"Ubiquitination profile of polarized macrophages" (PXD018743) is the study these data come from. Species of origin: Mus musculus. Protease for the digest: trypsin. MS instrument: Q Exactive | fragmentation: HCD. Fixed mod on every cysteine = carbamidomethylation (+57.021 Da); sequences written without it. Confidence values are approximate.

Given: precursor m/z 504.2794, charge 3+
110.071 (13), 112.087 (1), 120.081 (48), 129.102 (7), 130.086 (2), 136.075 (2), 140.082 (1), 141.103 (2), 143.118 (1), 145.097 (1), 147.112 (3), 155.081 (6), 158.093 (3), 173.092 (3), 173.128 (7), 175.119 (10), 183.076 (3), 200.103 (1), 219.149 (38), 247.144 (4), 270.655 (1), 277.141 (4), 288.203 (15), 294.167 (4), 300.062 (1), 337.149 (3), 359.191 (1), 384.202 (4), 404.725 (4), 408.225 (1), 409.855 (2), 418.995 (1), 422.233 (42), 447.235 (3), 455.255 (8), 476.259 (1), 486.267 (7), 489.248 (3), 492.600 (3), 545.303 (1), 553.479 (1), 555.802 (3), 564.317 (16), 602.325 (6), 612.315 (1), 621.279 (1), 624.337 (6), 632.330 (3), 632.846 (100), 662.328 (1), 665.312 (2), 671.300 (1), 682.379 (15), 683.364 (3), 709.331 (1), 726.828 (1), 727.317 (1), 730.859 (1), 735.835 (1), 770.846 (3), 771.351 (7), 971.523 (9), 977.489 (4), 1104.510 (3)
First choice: FVHRPK(+114.04)SQELR
Confidence in the match: high, 99%
Chemical formula: C66H107N23O18
Calculated mass: 1509.8164 Da
Precursor mass error: -0.0 ppm
Explained intensity: 77%
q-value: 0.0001
Observed mass: 1509.816 Da
Residues whose order the peaks leave open: P5-K6, Q8-E9
Annotated peaks: 110.071 [immonium H] | 112.087 [immonium R-17] | 120.081 [immonium F] | 158.093 [y1-17] | 175.119 [y1] | 219.149 [a2] | 247.144 [b2] | 270.655 [b4(2+)] | 288.203 [y2] | 294.167 [int(HR)] | 384.202 [b3] | 422.233 [y9(3+)] | 455.255 [y10(3+)] | 486.267 [y7(2+)] | 545.303 [y4] | 555.802 [y8-17(2+)] | 564.317 [y8(2+)] | 612.315 [b9(2+)] | 624.337 [y9-17(2+)] | 632.330 [y5] | 632.846 [y9(2+)] | 682.379 [y10(2+)] | 971.523 [y7]